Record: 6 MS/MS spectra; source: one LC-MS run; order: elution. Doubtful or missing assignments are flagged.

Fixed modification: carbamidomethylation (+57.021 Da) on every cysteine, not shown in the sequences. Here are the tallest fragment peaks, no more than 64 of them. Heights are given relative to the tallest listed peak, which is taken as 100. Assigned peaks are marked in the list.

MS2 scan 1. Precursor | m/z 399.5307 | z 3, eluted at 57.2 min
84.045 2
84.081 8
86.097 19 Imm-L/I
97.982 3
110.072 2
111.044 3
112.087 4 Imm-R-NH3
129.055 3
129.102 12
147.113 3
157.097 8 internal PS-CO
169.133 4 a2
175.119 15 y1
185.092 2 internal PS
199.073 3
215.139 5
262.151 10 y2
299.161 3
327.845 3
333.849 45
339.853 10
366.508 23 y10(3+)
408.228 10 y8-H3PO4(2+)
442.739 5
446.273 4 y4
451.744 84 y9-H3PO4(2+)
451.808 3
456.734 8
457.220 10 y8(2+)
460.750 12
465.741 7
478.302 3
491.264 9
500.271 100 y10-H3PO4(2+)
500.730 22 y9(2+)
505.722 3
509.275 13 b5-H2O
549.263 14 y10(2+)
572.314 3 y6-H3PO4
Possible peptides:
1. VPSSRGS[+79.9663]AISR [likely]
2. VPSS[+79.9663]RGSAISR [long shot]
Too few site-determining ions to place the modification firmly.

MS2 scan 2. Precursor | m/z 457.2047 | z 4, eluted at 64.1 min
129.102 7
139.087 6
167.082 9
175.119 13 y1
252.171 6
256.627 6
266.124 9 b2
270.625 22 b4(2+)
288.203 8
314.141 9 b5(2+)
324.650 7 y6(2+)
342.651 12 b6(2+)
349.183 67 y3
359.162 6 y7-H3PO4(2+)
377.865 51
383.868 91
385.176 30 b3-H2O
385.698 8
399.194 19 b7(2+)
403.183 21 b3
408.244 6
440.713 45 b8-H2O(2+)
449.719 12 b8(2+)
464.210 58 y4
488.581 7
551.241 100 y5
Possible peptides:
1. HQHHSGITLS[+79.9663]PSDSSR [very likely]
2. HQHHSGIT[+79.9663]LSPSDSSR [long shot]
Too few site-determining ions to place the modification firmly.

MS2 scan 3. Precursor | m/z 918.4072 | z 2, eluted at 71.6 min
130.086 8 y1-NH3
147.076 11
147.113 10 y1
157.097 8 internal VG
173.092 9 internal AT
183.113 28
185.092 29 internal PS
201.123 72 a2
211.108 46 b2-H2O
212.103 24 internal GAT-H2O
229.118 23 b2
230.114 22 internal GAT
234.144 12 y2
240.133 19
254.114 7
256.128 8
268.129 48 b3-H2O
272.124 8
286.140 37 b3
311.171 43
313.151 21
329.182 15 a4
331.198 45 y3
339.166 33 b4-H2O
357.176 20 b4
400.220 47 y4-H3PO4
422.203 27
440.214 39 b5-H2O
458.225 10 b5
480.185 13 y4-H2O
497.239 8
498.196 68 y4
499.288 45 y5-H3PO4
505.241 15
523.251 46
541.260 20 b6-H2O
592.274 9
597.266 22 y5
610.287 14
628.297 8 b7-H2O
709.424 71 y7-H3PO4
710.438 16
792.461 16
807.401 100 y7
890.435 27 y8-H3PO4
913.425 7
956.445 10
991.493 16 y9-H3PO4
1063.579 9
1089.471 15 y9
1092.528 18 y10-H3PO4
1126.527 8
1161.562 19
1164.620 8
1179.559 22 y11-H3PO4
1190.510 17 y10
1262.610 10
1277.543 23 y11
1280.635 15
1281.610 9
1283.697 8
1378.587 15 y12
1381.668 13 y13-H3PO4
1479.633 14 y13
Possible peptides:
1. EVGATTSTTT[+79.9663]PIVS[+79.9663]PSK [very likely]

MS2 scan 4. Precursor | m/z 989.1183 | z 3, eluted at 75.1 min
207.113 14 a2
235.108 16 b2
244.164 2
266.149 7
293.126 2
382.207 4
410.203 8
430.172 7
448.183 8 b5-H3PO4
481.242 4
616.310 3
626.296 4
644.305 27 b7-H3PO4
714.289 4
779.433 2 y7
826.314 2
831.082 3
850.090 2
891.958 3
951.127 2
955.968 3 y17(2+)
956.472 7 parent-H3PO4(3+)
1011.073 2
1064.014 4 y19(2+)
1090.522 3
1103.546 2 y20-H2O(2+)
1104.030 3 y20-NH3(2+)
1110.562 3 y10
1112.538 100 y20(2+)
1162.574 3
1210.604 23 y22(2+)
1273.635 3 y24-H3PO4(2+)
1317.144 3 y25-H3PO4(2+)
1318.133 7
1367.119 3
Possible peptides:
1. YASGS[+79.9663]PVPSEENSNRVTETTTTTTVTR [likely]
2. YAS[+79.9663]GSPVPSEENSNRVTETTTTTTVTR [long shot]
Too few site-determining ions to place the modification firmly.

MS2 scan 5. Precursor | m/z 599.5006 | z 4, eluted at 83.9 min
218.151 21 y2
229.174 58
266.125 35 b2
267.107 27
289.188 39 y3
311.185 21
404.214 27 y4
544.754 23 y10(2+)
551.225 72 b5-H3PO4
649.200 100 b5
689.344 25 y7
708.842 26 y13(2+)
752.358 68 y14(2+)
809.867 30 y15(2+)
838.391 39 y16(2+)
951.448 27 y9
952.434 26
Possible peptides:
1. HQT[+79.9663]SDAGDSAEKHFDDAVDAAK [toss-up]
2. HQTS[+79.9663]DAGDSAEKHFDDAVDAAK [toss-up]
Too few site-determining ions to place the modification firmly.

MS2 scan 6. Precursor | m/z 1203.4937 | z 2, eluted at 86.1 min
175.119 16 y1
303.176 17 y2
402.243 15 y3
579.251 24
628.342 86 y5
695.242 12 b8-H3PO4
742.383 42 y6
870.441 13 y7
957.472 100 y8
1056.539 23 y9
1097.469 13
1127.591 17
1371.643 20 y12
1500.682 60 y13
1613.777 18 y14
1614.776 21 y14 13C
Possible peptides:
1. STS[+79.9663]AAS[+79.9663]GAIEDEAVSQNPEVQR [long shot]
2. ST[+79.9663]SAAS[+79.9663]GAIEDEAVSQNPEVQR [long shot]
3. ST[+79.9663]S[+79.9663]AASGAIEDEAVSQNPEVQR [long shot]
4. S[+79.9663]TSAAS[+79.9663]GAIEDEAVSQNPEVQR [long shot]
Too few site-determining ions to place the modification firmly.

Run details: This one is from Caenorhabditis elegans. Sample details: material: whole animals, neuronal proteins labelled by TurboID; genotype: pan-neuronal pkc-1(A160E) gain of function; pan-neuronal TurboID; time: young adult; extract: streptavidin-enriched proteins, phosphopeptides. The proteins were cleaved with trypsin. For these measurements the instrument was Q Exactive HF and fragmentation was done by HCD.